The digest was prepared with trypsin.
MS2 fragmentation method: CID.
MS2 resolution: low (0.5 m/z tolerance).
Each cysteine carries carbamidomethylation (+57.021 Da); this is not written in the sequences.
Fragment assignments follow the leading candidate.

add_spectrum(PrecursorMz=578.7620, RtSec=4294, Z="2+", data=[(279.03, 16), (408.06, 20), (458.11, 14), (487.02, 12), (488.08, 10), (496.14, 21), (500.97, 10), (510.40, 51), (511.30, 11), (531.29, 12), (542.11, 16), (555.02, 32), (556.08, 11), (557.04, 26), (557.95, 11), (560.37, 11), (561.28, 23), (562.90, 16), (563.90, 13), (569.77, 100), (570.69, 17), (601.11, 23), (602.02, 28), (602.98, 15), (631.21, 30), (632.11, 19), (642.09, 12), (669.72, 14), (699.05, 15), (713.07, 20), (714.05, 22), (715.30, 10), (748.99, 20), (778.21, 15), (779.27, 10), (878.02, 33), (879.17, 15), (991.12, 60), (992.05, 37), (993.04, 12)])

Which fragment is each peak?
279.03 y2 +LF, 408.06 y3 +E, 555.02 y4 +F, 642.09 y5 +S, 699.05 y6 +G, 458.11 b5, 602.02 b7 +GS, 748.99 b8 +F, 878.02 b9 +E, 991.12 b10 +L, 569.77 prec-H2O++, 556.08 y4 isotope, 602.98 b7 isotope, 879.17 b9 isotope, 992.05 b10 isotope

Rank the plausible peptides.
ESPGSGSFELF (confident)